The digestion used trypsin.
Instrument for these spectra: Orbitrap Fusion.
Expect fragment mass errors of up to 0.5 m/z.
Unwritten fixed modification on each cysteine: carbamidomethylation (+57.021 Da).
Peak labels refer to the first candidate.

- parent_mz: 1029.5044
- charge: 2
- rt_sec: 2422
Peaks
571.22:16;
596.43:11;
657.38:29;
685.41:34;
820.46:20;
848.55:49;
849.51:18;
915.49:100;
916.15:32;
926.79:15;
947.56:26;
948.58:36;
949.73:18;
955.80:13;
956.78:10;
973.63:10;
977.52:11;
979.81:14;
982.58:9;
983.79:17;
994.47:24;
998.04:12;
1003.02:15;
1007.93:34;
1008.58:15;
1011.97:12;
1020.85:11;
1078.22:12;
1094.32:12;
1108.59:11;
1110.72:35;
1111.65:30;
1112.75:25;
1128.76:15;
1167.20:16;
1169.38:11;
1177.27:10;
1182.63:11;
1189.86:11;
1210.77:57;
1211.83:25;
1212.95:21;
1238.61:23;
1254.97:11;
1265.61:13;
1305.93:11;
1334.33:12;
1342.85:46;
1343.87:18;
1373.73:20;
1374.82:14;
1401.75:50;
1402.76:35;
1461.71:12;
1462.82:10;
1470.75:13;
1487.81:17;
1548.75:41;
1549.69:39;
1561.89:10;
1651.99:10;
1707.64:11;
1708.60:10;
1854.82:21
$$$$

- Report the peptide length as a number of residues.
  The peptide is 17 residues long.

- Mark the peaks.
  571.22 y5, 685.41 y6 +N, 848.55 y7 +Y, 947.56 y8 +V, 1110.72 y9 +Y, 1238.61 y10 +Q, 1401.75 y11 +Y, 1548.75 y12 +F, 915.49 y15++ +PAL, 657.38 b6, 820.46 b7 +Y, 948.58 b8 +Q, 1210.77 b10 +YV, 1373.73 b11 +Y, 1487.81 b12 +N, 1854.82 b15 +YGF, 1470.75 b12-NH3, 1020.85 p-H2O++, 849.51 y7 isotope, 949.73 b8 isotope, 1211.83 b10 isotope, 1374.82 b11 isotope, 1402.76 y11 isotope, 1549.69 y12 isotope

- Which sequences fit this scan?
  LDPALFYQYVYNYGFGK [99%]

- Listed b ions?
  b6, b7, b8, b10, b11, b12 and b15.

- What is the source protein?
  Stage V sporulation protein E (B2M23_19285, A0AAC9QWW0), residues 460 to 476; it is shared, with other genes numbering 2.